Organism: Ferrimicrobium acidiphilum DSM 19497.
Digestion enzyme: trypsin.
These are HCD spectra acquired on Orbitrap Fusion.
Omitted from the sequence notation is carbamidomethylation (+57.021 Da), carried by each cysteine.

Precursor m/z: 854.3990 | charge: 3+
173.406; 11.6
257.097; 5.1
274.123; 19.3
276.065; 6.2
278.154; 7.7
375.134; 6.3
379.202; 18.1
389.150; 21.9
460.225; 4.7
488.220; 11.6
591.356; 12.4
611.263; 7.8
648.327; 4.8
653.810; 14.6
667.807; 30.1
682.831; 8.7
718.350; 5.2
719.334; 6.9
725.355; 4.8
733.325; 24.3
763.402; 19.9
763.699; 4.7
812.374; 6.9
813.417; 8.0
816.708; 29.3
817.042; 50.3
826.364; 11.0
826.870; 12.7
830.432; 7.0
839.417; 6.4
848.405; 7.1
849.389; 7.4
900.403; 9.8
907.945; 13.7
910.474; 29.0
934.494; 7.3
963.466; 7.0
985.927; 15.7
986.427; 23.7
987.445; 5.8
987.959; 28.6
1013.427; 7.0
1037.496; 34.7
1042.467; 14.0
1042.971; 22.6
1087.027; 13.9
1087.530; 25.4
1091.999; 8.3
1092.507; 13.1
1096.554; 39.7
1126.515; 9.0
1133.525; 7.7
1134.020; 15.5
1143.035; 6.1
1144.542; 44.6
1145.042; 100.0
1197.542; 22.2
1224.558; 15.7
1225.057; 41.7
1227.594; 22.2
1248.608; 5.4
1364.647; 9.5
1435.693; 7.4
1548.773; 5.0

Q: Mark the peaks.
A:
* 278.154 = y2 +MK
* 379.202 = y3 +T
* 591.356 = y5 +LV
* 763.402 = y7 +GD
* 910.474 = y8 +F
* 1096.554 = y9 +W
* 1227.594 = y10 +M
* 1364.647 = y11 +H
* 682.831 = y11 2+
* 1435.693 = y12 +A
* 718.350 = y12 2+
* 1548.773 = y13 +I
* 839.417 = y14 2+ +E
* 907.945 = y15 2+ +H
* 987.959 = y16 2+ +C
* 1037.496 = y17 2+ +V
* 1087.027 = y18 2+ +V
* 1144.542 = y19 2+ +D
* 1224.558 = y20 2+ +C
* 816.708 = y20 3+
* 274.123 = b2 +IC
* 389.150 = b3 +D
* 488.220 = b4 +V
* 1013.427 = b8
* 1126.515 = b9 +I
* 1197.542 = b10 +A
* 667.807 = b11 2+ +H
* 733.325 = b12 2+ +M
* 826.364 = b13 2+ +W
* 985.927 = b16 2+ +FGD
* 1042.467 = b17 2+ +L
* 1091.999 = b18 2+ +V
* 1133.525 = b19-H2O 2+
* 460.225 = a4
* 848.405 = precursor-H2O 3+
* 276.065 = internal CD
* 375.134 = internal CDV
* 817.042 = y20 3+ 13C
* 826.870 = b13 2+ 13C
* 986.427 = b16 2+ 13C
* 1042.971 = b17 2+ 13C
* 1087.530 = y18 2+ 13C
* 1092.507 = b18 2+ 13C
* 1134.020 = b19-H2O 2+ 13C
* 1145.042 = y19 2+ 13C
* 1225.057 = y20 2+ 13C

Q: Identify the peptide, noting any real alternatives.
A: ICDVVCHEIAHMWFGDLVTMK
Estimated probability: 0.99